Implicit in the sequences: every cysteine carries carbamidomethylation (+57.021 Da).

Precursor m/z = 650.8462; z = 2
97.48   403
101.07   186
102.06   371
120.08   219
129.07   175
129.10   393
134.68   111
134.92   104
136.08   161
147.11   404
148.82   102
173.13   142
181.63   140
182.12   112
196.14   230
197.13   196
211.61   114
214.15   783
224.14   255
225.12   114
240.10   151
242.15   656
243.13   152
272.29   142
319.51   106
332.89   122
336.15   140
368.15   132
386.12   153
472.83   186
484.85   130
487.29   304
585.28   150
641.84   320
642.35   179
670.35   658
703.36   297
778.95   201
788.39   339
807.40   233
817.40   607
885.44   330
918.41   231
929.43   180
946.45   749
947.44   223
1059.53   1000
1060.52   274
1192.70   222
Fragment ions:
| m/z | ion |
|---|---|
| 1059.53 | y10 |
| 214.15 | a2 |
| 946.45 | y9 |
| 242.15 | b2 |
| 817.40 | y8 |
| 102.06 | E immonium |
| 885.44 | b8 |
| 641.84 | parent-H2O(2+) |
| 487.29 | y5 |
| 703.36 | y7 |
| 224.14 | b2-H2O |
| 101.07 | a1 |
| 929.43 | y9-NH3 |
| 129.07 | internal-AG |
| 243.13 | internal-LE |
| 585.28 | y6-NH3 |
| 225.12 | b2-NH3 |
Peptide call: QILENTDAGIAR (0.99)
Modified residues: none; Precursor mass error: -0.3 ppm; Backbone bonds with an ion: 6 of 11; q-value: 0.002; From protein: Short-chain dehydrogenase/reductase 3 (GSPATT00015614001, A0DCG9); Location: 153-164; Taxon: Paramecium tetraurelia; Observed mass: 1299.678 Da

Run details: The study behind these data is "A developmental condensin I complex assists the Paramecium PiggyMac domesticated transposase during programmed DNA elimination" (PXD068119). Sample from Paramecium tetraurelia. The proteins underwent trypsin digestion. The instrument used was timsTOF Pro 2.